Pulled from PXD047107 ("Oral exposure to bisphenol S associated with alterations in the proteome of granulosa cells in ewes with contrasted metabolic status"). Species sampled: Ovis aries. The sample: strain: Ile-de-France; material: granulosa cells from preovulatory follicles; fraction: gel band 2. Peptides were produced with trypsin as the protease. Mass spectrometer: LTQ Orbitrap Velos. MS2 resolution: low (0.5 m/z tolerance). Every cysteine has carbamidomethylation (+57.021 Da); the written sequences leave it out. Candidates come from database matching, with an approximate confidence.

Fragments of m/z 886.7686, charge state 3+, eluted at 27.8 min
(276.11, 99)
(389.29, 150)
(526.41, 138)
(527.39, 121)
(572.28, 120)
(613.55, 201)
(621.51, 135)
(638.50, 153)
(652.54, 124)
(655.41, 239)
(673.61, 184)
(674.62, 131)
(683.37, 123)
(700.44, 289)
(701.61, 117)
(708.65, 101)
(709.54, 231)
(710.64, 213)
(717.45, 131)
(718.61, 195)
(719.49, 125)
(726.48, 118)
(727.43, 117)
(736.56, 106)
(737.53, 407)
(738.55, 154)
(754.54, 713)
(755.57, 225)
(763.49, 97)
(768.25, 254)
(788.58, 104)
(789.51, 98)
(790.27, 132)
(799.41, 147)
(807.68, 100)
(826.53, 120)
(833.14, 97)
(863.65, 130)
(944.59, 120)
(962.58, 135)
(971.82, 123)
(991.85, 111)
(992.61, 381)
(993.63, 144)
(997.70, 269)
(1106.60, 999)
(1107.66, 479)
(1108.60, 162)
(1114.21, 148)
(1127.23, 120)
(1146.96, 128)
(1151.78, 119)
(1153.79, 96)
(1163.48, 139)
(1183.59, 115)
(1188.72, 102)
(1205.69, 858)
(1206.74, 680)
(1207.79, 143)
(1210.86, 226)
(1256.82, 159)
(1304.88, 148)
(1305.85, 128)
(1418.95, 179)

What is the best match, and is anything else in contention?
QRQNQVKDNENVVNEYSSHLEK
Confidence: confident, 99%

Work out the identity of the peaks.
y3 at 389.29 | y4 at 526.41 | y5 at 613.55 | b5 at 655.41 | y6 at 700.44 | y6 M+1 at 701.61 | b12-H2O++ at 718.61 | a6 at 726.48 | b6-H2O at 736.56 | b6-NH3 at 737.53 | b6-NH3 M+1 at 738.55 | b6 at 754.54 | b6 M+1 at 755.57 | y7 at 863.65 | y8 at 992.61 | y8 M+1 at 993.63 | b8 at 997.70 | y9 at 1106.60 | y9 M+1 at 1107.66 | y10 at 1205.69 | y10 M+1 at 1206.74 | b21++ or y21-H2O++ at 1256.82 | y11 at 1304.88 | y11 M+1 at 1305.85 | y12 at 1418.95

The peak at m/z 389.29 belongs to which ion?
That peak, m/z 389.29, is y3: the last 3 residues (LEK), charge 1+.

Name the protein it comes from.
Fibrinogen beta chain (JEQ12_007054, A0A836CUX2), residues 160 to 181 (not unique: other genes encoding it, 1).

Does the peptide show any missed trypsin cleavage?
The count is 2, after R2 and K7.

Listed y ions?
y3, y4, y5, y6, y7, y8, y9, y10, y11 and y12.